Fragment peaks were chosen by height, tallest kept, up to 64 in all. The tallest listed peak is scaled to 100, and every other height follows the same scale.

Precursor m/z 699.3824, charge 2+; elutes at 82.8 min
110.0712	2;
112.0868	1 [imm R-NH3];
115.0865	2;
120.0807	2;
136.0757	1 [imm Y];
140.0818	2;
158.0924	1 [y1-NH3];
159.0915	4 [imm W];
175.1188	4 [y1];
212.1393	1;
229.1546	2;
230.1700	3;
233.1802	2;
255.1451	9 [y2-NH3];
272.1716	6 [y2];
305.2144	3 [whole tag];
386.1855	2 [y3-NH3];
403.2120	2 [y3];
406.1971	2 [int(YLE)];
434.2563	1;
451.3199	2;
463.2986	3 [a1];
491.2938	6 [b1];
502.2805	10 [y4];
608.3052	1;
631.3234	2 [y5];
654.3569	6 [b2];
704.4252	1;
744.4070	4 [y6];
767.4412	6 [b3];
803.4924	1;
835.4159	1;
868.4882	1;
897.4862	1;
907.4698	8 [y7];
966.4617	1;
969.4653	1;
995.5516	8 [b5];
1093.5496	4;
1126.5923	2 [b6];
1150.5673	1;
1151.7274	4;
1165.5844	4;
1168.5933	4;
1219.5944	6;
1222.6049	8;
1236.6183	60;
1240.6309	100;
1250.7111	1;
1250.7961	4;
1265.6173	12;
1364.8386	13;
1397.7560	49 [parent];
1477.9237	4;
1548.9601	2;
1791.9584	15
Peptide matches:
- [+304.2071]-WYLEVMPR (confident)
Theoretical neutral mass: 1396.7498 Da | Precursor mass error: +0.3 ppm | Protein match: Diacylglycerol kinase gamma (Dgkg, P49620) | Residues: 555-562 | Precursor neutral mass: 1396.750 Da

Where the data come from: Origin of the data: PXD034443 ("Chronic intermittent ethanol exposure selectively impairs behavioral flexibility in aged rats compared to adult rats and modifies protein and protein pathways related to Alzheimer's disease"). organism=Rattus norvegicus. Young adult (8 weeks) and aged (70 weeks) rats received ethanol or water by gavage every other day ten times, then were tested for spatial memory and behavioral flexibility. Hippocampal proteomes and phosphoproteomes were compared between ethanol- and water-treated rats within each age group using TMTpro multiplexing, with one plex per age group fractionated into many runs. Sample conditions: material: hippocampus; time: aged (70 weeks old at start); tmt mix: ethanol gavage and water gavage rats; fraction: 14. Cleaved with trypsin. Note that the instrument was Q Exactive HF.